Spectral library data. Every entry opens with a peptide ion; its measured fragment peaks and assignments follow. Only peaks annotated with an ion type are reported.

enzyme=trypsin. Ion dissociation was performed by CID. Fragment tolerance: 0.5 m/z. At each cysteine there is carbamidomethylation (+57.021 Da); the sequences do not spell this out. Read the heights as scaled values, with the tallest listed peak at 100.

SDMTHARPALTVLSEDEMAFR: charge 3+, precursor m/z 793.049
393.3	7	y3
524.3	16	y4
549.4	5	y9++
582.5	70	b11-H2O++
591.4	59	b11++
632.0	85	b12-H2O++
641.0	87	b12++
653.3	23	y5
654.3	9	y5 isotope
799.4	9	b7
863.1	20	b16++
868.2	12	y15++
897.4	31	y7
898.5	19	y7 isotope
903.7	20	y16++
927.6	17	b17++
966.3	9	y8-H2O
972.3	29	y17++
984.4	100	y8
985.5	41	y8 isotope
993.3	11	b18++
1022.8	9	y18++
1080.5	13	b10 or y9-NH3
1097.5	43	y9
1098.5	27	y9 isotope
1163.6	7	b11-H2O
1181.6	7	b11
1196.5	7	y10
1280.7	9	b12
How sure: 99%

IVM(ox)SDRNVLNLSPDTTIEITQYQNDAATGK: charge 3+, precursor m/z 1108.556
676.3	20	y7
804.4	27	y8
805.4	15	y8 isotope
887.2	9	b16++
931.5	17	b8
943.7	14	b17++
967.5	100	y9
968.5	34	y9 isotope
983.4	38	y18++
1158.6	14	b10
1159.8	11	b10 isotope
1170.1	10	b21-H2O++
1179.4	41	b21++
1196.5	55	y11
1197.6	45	y11 isotope
1260.8	19	b22++
1271.6	50	b11
1309.7	21	y12
1310.6	10	y12 isotope
1324.9	31	b23++
1358.8	53	b12
1359.7	34	b12 isotope
1382.0	21	y25++ or b24++
1438.6	23	y13
1439.6	39	y26++ or b25++
1475.2	11	b26++
1501.4	13	b27-H2O++
1510.5	44	b27++
1551.7	10	y14
1561.0	36	b28++
How sure: 99%

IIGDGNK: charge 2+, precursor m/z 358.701
199.2	29	a2
227.2	19	b2
472.3	4	y5-H2O
490.3	100	y5
491.3	13	y5 isotope
603.4	5	y6
How sure: 98%

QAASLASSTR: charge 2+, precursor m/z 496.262
175.1	4	y1
182.1	12	b2-H2O
200.1	2	b2
253.2	8	b3-H2O
259.2	3	y2-NH3
271.2	3	b3
276.3	5	y2
340.3	6	b4-H2O
341.2	13	b4-NH3
358.3	3	b4
363.3	16	y3
364.3	3	y3 isotope
503.3	7	y5-H2O
521.2	100	y5
522.2	18	y5 isotope
524.3	8	b6-H2O
525.2	20	b6-NH3
526.2	3	b6-NH3 isotope
612.3	7	b7-NH3
613.3	2	b7-NH3 isotope
616.3	2	y6-H2O
634.4	29	y6
635.3	7	y6 isotope
703.4	3	y7-H2O
721.4	31	y7
722.4	7	y7 isotope
774.4	4	y8-H2O
792.5	53	y8
793.4	15	y8 isotope
863.5	3	y9
How sure: 99%